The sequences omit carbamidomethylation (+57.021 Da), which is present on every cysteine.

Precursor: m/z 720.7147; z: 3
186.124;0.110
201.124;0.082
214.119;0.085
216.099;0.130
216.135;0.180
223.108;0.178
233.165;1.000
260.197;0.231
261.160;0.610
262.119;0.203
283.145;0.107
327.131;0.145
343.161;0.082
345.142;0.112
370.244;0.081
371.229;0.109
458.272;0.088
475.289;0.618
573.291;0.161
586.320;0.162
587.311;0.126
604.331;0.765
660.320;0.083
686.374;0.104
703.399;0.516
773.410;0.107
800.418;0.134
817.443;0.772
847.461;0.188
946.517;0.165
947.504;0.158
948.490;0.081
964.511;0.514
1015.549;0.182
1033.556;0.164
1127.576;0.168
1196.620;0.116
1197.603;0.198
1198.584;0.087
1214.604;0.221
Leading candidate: FLISKEEVSYFNVESQLK
Estimated probability: 99%
Calculated mass: 2159.1150 Da | Error: +3.3 ppm | Explained intensity: 85% | Cleavages seen: 10 of 17 | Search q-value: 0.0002
Assigned peaks: int. NV-CO at 186.124 | int. IS at 201.124 | int. NV at 214.119 | int. SQ at 216.099 | int. SK at 216.135 | a2+ at 233.165 | y2+ at 260.197 | b2+ at 261.160 | int. FN at 262.119 | int. ESQ-H2O at 327.131 | int. NVE at 343.161 | int. ESQ at 345.142 | y3-H2O+ at 370.244 | y3-NH3+ at 371.229 | y4+ at 475.289 | y5-H2O+ at 586.320 | y5+ at 604.331 | y6-NH3+ at 686.374 | y6+ at 703.399 | y7-NH3+ at 800.418 | y7+ at 817.443 | b7+ at 847.461 | b8+ at 946.517 | y8+ at 964.511 | b9-H2O+ at 1015.549 | b9+ at 1033.556 | y9+ at 1127.576 | b10+ at 1196.620 | y10+ at 1214.604

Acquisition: The sample was taken from Sus scrofa domesticus. Experimental condition: material: decellularized heart extracellular matrix hydrogel. The enzyme used for digestion was trypsin. Note that the data were acquired on Q Exactive HF with HCD fragmentation.